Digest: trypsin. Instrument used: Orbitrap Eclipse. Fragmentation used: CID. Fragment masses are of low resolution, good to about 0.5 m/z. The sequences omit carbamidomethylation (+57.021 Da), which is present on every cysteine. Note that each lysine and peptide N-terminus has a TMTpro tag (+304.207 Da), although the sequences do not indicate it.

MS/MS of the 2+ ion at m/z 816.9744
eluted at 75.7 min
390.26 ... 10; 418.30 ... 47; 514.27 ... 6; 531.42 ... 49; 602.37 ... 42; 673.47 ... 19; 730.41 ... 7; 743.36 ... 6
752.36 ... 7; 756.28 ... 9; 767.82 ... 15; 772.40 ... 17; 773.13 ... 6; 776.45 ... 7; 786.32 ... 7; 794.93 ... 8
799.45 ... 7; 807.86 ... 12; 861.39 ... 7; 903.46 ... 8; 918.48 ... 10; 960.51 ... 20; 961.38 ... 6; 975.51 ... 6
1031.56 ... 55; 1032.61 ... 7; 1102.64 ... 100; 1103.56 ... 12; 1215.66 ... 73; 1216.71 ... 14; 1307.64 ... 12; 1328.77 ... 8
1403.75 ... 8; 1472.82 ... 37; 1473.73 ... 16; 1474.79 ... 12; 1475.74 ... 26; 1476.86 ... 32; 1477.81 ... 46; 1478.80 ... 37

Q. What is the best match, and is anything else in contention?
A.
1. LIAAGMGIAPSTAR 0.99

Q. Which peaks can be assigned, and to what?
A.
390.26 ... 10 [a1]; 418.30 ... 47 [b1]; 514.27 ... 6 [y5-NH3]; 531.42 ... 49 [b2]; 602.37 ... 42 [y6]; 673.47 ... 19 [b4]; 730.41 ... 7 [b5]; 743.36 ... 6 [?]
752.36 ... 7 [?]; 756.28 ... 9 [?]; 767.82 ... 15 [?]; 772.40 ... 17 [y8]; 773.13 ... 6 [?]; 776.45 ... 7 [?]; 786.32 ... 7 [?]; 794.93 ... 8 [?]
799.45 ... 7 [?]; 807.86 ... 12 [parent-H2O^2+]; 861.39 ... 7 [b6]; 903.46 ... 8 [y9]; 918.48 ... 10 [b7]; 960.51 ... 20 [y10]; 961.38 ... 6 [y10 13C]; 975.51 ... 6 [?]
1031.56 ... 55 [y11]; 1032.61 ... 7 [y11 13C]; 1102.64 ... 100 [y12 or b9]; 1103.56 ... 12 [?]; 1215.66 ... 73 [y13]; 1216.71 ... 14 [y13 13C]; 1307.64 ... 12 [?]; 1328.77 ... 8 [?]
1403.75 ... 8 [?]; 1472.82 ... 37 [?]; 1473.73 ... 16 [?]; 1474.79 ... 12 [?]; 1475.74 ... 26 [?]; 1476.86 ... 32 [?]; 1477.81 ... 46 [?]; 1478.80 ... 37 [?]

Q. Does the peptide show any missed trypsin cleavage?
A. Missed cleavages: none.

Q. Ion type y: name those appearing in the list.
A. y6, y8, y9, y10, y11 and y13.

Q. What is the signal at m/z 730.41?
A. m/z: 730.41 | Ion: b5 | Description: the first 5 residues (LIAAG), charge 1+